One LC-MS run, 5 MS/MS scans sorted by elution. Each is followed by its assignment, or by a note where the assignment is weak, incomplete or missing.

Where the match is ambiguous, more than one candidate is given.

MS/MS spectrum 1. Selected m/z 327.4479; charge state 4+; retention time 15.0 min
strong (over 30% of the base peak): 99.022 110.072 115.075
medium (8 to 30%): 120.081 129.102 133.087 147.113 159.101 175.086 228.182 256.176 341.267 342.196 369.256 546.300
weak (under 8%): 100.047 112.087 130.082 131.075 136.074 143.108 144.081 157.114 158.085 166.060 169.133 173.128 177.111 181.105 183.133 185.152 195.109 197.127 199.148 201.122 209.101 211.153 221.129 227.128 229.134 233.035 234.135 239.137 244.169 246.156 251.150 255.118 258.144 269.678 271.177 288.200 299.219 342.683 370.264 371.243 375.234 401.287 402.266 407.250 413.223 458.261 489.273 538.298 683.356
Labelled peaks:
| m/z | ion |
|---|---|
| 288.200 | y2 +LR |
| 375.234 | y3 +S |
| 489.273 | y4 +N |
| 546.300 | y5 +G |
| 683.356 | y6 +H |
| 413.223 | y8^2 +AA |
| 256.176 | b2 +RV |
| 369.256 | b3 +L |
| 271.177 | y2-NH3 |
| 120.081 | b2-NH3^2 |
| 458.261 | b9-NH3^2 |
| 228.182 | a2 |
| 341.267 | a3 |
| 110.072 | imm. H |
| 112.087 | imm. R-NH3 |
Interpretation: RVLIAAHGNSLR (confidence 99%)
Modified residues: none | Mass error: -0.3 ppm | Explained intensity: 27% | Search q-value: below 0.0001

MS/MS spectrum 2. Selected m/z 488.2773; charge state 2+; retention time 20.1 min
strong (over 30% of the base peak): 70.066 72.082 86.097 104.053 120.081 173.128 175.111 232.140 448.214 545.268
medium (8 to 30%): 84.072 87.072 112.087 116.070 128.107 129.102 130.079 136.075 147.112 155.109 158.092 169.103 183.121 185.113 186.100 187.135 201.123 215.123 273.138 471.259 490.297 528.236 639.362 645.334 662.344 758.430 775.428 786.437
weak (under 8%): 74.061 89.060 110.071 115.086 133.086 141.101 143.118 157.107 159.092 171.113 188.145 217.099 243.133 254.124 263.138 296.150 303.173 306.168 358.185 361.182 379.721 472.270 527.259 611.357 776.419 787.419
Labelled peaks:
| m/z | ion |
|---|---|
| 490.297 | y4 |
| 662.344 | y6 +GD |
| 775.428 | y7 +L |
| 201.123 | b2 +VT |
| 157.107 | y1-H2O |
| 158.092 | y1-NH3 |
| 173.128 | a2 |
| 72.082 | imm. V |
| 74.061 | imm. T |
| 86.097 | imm. L/I |
| 112.087 | imm. R-NH3 |
Interpretation: VTLGDTLTR (confidence 90%)
Modified residues: none | Mass error: +0.4 ppm | Explained intensity: 27% | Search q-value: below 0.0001 | Species: Mus musculus
Probably mixed in: LSNRPAFMPSEGR, 3+, precursor 487.91. Ions: y2 232.140, y3 361.182, y4 448.214, y5 545.268, b6 639.362

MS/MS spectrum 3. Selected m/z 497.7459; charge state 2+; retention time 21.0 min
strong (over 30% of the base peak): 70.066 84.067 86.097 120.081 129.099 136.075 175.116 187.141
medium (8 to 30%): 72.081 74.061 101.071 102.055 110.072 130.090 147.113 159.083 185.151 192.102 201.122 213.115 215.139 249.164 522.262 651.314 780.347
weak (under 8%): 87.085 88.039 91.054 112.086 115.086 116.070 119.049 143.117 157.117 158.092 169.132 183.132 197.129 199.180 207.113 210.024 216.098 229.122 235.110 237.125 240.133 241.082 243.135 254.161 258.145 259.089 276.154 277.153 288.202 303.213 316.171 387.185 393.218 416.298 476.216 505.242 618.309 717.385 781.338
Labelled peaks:
| m/z | ion |
|---|---|
| 175.116 | y1 +R |
| 393.218 | y3 +FA |
| 522.262 | y4 +E |
| 651.314 | y5 +E |
| 780.347 | y6 +E |
| 215.139 | b2 +TL |
| 158.092 | y1-NH3 |
| 505.242 | y4-NH3 |
| 197.129 | b2-H2O |
| 74.061 | a1 |
| 187.141 | a2 |
| 241.082 | int(EE-H2O) |
| 259.089 | int(EE) |
| 86.097 | imm. L/I |
| 102.055 | imm. E |
| 112.086 | imm. R-NH3 |
| 120.081 | imm. F |
Interpretation: TLEEEFAR (confidence 99%)
Modified residues: none | Mass error: +0.5 ppm | Explained intensity: 46% | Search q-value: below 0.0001 | Species: Mus musculus

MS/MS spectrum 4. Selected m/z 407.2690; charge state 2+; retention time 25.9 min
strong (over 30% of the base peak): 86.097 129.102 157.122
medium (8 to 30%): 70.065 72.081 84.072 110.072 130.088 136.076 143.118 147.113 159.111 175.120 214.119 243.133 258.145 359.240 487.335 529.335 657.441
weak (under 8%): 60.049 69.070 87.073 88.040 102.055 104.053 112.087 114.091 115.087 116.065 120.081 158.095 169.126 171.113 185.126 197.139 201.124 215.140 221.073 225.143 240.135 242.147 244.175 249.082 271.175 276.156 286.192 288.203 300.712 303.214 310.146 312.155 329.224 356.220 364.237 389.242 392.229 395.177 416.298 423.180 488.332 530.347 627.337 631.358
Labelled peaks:
| m/z | ion |
|---|---|
| 175.120 | y1 +R |
| 303.214 | y2 +K |
| 530.347 | y5 +LGG |
| 171.113 | b2 +LG |
| 158.095 | y1-NH3 |
| 286.192 | y2-NH3 |
| 143.118 | a2 |
| 86.097 | imm. L/I |
| 112.087 | imm. R-NH3 |
Interpretation: LGLLGGKR (confidence 30%)

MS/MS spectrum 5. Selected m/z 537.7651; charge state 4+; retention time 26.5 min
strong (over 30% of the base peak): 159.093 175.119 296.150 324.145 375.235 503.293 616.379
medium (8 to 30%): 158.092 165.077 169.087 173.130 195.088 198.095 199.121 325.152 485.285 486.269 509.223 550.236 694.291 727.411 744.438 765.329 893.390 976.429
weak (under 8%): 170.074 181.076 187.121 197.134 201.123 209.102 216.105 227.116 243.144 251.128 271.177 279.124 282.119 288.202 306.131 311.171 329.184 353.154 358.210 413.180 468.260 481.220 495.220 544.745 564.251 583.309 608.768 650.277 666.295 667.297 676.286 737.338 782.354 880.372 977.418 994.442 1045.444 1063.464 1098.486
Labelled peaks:
| m/z | ion |
|---|---|
| 175.119 | y1 +R |
| 288.202 | y2 +I |
| 375.235 | y3 +S |
| 503.293 | y4 +Q |
| 616.379 | y5 +I |
| 744.438 | y6 +Q |
| 324.145 | b2 +HW |
| 550.236 | b4 +PE |
| 880.372 | b7 +WGS |
| 509.223 | b8^2 +H |
| 608.768 | b10^2 +AQ |
| 158.092 | y1-NH3 |
| 271.177 | y2-NH3 |
| 358.210 | y3-NH3 |
| 485.285 | y4-H2O |
| 486.269 | y4-NH3 |
| 243.144 | y4-H2O^2 |
| 727.411 | y6-NH3 |
| 694.291 | b12-NH3^2 |
| 296.150 | a2 |
| 173.130 | int(SI-CO) |
| 201.123 | int(SI) |
| 209.102 | int(HA) |
| 282.119 | int(GSH) |
| 311.171 | int(SQI-H2O) |
| 329.184 | int(SQI) |
| 353.154 | int(GSHA) |
| 413.180 | int(WPE) |
| 159.093 | imm. W |
Interpretation: HWPEWGSHAQTSQIQSIR (confidence 99%)
Modified residues: none | Mass error: +0.7 ppm | Explained intensity: 72% | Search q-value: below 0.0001

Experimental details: In terms of species, the sample is from Mus musculus. The study asks how diabetes changes the retinal proteome and O-glycoproteome in mice. Retinas from streptozotocin-induced diabetic and vehicle-treated control mice were taken 12 weeks after injection and analysed by global GeLC-MS/MS proteomics, with a separate O-glycan enriched workflow. Conditions of this sample: strain: C57BL/6J; material: retina; extract: global proteome (no glycan enrichment). Digestion: trypsin. Instrument = LTQ Orbitrap Velos.